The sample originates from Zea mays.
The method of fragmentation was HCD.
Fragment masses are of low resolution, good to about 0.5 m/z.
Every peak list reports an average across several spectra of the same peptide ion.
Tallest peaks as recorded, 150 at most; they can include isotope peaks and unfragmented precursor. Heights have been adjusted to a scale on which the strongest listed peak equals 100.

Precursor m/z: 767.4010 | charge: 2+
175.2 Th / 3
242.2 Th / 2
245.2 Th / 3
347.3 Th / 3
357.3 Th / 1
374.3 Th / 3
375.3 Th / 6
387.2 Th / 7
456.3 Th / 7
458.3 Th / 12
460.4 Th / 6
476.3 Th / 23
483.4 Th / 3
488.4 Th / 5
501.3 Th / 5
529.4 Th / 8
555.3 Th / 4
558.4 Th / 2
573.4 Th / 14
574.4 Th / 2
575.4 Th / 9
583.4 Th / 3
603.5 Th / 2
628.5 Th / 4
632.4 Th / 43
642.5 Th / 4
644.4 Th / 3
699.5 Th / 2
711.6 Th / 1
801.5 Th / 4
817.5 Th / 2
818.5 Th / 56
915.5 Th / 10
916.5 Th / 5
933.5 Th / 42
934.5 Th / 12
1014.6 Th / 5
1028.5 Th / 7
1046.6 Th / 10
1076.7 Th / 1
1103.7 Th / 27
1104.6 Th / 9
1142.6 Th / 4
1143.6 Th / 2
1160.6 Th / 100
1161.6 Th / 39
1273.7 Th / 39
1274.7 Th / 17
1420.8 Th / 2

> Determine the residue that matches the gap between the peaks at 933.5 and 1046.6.
A gap of 113.1 fits leucine or isoleucine (L/I), residue mass 113.1.

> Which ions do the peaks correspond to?
ion	m/z
y4	476.3
y5	575.4
y6	632.4
y7	818.5
y8	933.5
y9	1046.6
y10	1103.7
y11	1160.6
y12	1273.7
y13	1420.8
b3	374.3
b5	488.4
y5-NH3	558.4
y7-NH3	801.5
y8-H2O	915.5
y9-H2O	1028.5
y11-H2O	1142.6
y12-H2O²⁺	628.5
b6-H2O	583.4
b7-NH3	699.5
a5	460.4
a6	573.4
y4-H2O or y8-H2O²⁺	458.3
y8 13C	934.5
y10 13C	1104.6
y11 13C	1161.6
y12 13C	1274.7

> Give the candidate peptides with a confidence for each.
1) LFIGGLDWGVDDVK, probability 0.99